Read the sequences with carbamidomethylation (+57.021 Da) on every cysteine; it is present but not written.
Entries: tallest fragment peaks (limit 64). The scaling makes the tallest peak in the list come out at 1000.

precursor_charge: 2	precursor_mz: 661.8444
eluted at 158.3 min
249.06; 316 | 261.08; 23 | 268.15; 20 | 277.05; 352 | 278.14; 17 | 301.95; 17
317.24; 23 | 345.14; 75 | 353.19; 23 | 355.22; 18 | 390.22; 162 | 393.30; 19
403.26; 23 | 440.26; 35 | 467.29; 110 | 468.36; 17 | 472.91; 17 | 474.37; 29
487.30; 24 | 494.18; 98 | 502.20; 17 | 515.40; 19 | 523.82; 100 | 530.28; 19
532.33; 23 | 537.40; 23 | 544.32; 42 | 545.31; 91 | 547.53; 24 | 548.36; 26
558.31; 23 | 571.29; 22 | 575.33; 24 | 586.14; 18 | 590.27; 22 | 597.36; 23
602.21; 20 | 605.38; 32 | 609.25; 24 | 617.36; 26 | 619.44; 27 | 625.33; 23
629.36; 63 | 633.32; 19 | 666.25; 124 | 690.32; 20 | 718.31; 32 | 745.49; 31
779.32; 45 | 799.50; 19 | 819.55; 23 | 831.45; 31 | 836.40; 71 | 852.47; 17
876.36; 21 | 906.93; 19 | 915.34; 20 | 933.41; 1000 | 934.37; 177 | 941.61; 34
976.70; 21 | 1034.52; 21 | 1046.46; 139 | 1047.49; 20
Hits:
* YILPGLGDFGDR (99%)
Mods: none; Precursor error: +5.7 ppm; Intensity explained: 71%; Bonds covered: 7 of 11; From protein: uracil phosphoribosyltransferase (CGC20_1975, H9ABU0); Location: 224-235; Observed mass: 1321.674 Da; Order taken from the database: Y1-I2, F9-R12
Fragment assignments: 933.41 (y9), 277.05 (b2), 249.06 (a2), 934.37 (y9 iso1), 390.22 (b3), 1046.46 (y10), 666.25 (y6), 467.29 (y9^2+), 523.82 (y10^2+), 494.18 (y4), 836.40 (y8), 629.36 (a6), 779.32 (y7), 544.32 (b5), 609.25 (y5), 487.30 (b4), 915.34 (y9-H2O), 1047.49 (y10 iso1)

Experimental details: The analysed material came from Leishmania donovani. Sample conditions: strain: HU3; material: promastigote cells; time: mid-logarithmic growth phase; medium: RPMI with 10% fetal bovine serum and hemin. Digestion: trypsin. These spectra were measured on LTQ Orbitrap Velos. The fragment scans are low resolution (about ±0.5 m/z).